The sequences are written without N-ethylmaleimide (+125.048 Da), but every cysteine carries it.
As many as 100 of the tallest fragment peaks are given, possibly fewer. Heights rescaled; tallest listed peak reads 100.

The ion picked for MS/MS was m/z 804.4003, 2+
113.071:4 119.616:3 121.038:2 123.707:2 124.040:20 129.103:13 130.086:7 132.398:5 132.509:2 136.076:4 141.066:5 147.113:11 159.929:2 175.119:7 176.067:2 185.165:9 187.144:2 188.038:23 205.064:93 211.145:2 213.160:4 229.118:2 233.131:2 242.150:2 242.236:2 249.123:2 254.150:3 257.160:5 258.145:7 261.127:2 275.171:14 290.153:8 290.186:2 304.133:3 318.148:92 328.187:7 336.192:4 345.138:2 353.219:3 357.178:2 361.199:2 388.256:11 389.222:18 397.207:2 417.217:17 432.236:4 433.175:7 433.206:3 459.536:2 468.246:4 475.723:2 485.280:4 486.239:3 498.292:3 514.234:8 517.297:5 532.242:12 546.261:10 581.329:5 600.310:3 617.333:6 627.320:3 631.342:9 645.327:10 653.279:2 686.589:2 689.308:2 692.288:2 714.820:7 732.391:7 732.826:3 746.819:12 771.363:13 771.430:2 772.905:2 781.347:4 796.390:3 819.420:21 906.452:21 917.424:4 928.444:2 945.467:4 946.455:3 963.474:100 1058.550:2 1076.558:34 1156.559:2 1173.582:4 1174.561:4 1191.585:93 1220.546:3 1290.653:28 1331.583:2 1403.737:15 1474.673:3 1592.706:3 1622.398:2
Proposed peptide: GM[Oxidation]LVDLGSSTNEIQK
Confidence: near certain
Next best: nothing close
Modified residues: oxidation on M2 | Elemental formula: C66H114N18O26S | Bonds covered: 13 of 14 | Protein: Symplekin (Sym, Q8MSU4) | Location: 314-328 | Taxon: Drosophila melanogaster | Residues the ladder does not order: G1-M2
Marked peaks: y1-H2O = 129.103 | y1-NH3 = 130.086 | b2-CH4SO = 141.066 | y1 = 147.113 | int. LV-CO = 185.165 | b2 = 205.064 | int. LV = 213.160 | int. DL = 229.118 | int. M[Oxidation]L-CO = 233.131 | int. IQ = 242.150 | b3-CH4SO = 254.150 | y2-H2O = 257.160 | y2-NH3 = 258.145 | int. M[Oxidation]L = 261.127 | y2 = 275.171 | a3 = 290.153 | b3 = 318.148 | int. LVD = 328.187 | int. TNE = 345.138 | b4-CH4SO = 353.219 | int. NEI = 357.178 | y3 = 388.256 | a4 = 389.222 | b4 = 417.217 | b5-CH4SO = 468.246 | b5-H2O = 514.234 | y4 = 517.297 | b5 = 532.242 | b6-CH4SO = 581.329 | a6 = 617.333 | b6-H2O = 627.320 | y5 = 631.342 | b6 = 645.327 | y6 = 732.391 | b8-H2O = 771.363 | y7 = 819.420 | y8 = 906.452 | y9-H2O = 945.467 | y9-NH3 = 946.455 | y9 = 963.474 | y10-H2O = 1058.550 | y10 = 1076.558 | y11-H2O = 1173.582 | y11-NH3 = 1174.561 | y11 = 1191.585 | b12 = 1220.546 | y12 = 1290.653 | y13 = 1403.737

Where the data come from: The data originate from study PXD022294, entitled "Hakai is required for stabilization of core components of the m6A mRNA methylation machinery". Taxonomy: Drosophila melanogaster. Conditions of this sample: strain: S2R+; material: cells; genotype: control knockdown (lacZ dsRNA). The peptides result from digestion with trypsin. Mass spectrometer Q Exactive Plus, fragmentation HCD.